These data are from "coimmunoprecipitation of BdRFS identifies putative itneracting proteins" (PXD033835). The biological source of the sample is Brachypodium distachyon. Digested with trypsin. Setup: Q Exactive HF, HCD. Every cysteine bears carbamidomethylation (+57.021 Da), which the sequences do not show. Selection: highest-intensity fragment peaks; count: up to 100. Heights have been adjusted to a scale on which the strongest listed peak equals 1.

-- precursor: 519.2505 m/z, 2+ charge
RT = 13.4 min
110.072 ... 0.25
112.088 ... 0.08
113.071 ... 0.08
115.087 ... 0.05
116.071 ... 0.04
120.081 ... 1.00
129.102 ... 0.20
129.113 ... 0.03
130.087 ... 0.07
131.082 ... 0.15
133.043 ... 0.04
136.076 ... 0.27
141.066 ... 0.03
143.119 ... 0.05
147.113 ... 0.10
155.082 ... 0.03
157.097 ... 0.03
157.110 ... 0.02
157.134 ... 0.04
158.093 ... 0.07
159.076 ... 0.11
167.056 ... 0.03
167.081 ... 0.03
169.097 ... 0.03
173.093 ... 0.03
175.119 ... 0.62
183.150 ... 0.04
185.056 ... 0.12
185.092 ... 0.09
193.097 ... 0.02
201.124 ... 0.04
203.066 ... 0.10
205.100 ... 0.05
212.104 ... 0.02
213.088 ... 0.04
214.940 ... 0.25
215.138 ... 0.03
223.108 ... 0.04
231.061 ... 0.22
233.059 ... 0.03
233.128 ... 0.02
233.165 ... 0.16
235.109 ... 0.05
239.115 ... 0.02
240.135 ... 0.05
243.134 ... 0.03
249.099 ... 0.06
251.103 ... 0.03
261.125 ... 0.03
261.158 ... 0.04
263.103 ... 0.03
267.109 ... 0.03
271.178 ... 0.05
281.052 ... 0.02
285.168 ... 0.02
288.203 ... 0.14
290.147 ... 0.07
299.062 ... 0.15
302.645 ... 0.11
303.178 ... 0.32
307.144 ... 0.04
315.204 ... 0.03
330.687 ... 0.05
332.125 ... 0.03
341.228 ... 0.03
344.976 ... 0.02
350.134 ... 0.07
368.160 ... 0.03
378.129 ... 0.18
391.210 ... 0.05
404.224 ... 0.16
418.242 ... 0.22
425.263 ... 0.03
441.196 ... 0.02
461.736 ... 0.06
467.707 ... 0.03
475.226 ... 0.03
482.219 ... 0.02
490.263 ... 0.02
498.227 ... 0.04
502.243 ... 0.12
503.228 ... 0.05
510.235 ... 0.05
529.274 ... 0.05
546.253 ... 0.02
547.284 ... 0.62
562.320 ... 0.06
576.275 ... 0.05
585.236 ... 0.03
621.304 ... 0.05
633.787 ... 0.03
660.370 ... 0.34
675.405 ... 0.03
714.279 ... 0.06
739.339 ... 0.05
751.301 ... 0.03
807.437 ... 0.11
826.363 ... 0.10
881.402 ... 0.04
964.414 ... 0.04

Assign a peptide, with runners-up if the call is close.
DDFIEKDR (confidence 0.99)

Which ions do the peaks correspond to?
175.119 y1
290.147 y2
418.242 y3
547.284 y4
660.370 y5
330.687 y5^2+
807.437 y6
404.224 y6^2+
461.736 y7^2+
231.061 b2
378.129 b3
157.110 y1-H2O
158.093 y1-NH3
529.274 y4-H2O
203.066 a2
350.134 a3
215.138 internal IE-CO
233.165 internal FI-CO
235.109 internal DF-CO
243.134 internal IE
261.158 internal FI
263.103 internal DF
112.088 R-NH3 immonium
120.081 F immonium
129.113 R immonium

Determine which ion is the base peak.
m/z: 120.081 | Ion: F immonium | Description: the immonium ion of phenylalanine